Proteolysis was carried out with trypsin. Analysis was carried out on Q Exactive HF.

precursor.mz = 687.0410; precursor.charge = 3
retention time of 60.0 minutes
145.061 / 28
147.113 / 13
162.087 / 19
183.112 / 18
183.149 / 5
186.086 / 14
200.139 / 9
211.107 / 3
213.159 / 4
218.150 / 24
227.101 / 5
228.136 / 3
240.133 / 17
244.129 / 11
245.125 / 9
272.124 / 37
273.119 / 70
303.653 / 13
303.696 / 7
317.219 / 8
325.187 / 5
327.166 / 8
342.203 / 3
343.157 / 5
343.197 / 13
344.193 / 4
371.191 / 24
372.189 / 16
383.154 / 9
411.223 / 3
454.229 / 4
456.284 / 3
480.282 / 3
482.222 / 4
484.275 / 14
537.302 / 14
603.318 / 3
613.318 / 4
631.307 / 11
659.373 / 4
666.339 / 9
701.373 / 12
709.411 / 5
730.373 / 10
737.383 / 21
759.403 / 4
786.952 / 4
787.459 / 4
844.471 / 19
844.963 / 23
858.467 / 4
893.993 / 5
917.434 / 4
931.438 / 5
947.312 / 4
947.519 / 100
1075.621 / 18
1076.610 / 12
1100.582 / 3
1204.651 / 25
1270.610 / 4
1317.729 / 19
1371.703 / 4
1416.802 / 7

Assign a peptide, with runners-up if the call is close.
SGQVN(deam)GVVLEKPIAEGYVAK
Certainty: secure, 98%

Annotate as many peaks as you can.
b2 145.061, y1 147.113, internal GQ 186.086, y2-H2O 200.139, internal VL 213.159, y2 218.150, internal QV 228.136, a3 245.125, internal VN(deam)G 272.124, b3 273.119, y3 317.219, internal VLE 342.203, a4 344.193, internal VN(deam)GV 371.191, b4 372.189, internal PIAE 411.223, y4 480.282, y5 537.302, internal PIAEGY 631.307, y12++ 659.373, y6 666.339, y7 737.383, y15++ 786.952, y15++ isotope 787.459, y16++ 844.471, y17++ 893.993, y9 947.519, y10 1075.621, y11 1204.651, y12 1317.729, y13 1416.802